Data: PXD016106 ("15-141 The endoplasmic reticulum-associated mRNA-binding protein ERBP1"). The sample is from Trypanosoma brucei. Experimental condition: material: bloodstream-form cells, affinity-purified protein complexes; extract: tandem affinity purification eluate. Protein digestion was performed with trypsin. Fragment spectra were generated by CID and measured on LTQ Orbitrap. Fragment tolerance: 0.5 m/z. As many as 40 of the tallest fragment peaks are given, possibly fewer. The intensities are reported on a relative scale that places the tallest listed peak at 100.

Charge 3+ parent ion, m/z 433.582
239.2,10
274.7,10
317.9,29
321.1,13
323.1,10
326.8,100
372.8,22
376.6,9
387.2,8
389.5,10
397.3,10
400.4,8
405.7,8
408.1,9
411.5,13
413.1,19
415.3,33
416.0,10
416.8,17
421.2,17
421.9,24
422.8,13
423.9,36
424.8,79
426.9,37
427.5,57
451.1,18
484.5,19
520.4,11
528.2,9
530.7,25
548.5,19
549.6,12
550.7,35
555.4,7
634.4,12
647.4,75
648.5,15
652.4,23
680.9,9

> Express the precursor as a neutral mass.
1297.724 Da, calculated as (m/z − 1.00728) × 3.

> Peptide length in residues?
Its length is 12 residues.

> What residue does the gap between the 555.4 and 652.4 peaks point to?
Delta = 97.0; match: proline (P) (residue mass 97.1).

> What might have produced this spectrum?
THLVPVPATAHR - confident, 99%

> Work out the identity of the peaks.
239.2 is b2, 326.8 is y6 2+, 372.8 is b7 2+, 376.6 is y7 2+, 424.8 is y8 2+, 427.5 is prec-H2O 3+, 548.5 is b5, 555.4 is y5, 647.4 is b6, 648.5 is b6 isotope, 652.4 is y6

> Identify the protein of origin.
Uncharacterized protein (Tb07.21H15.460, Q57XR8), residues 398 to 409.

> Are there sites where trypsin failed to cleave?
There are none.

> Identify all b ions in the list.
b2, b5, b6 and b7.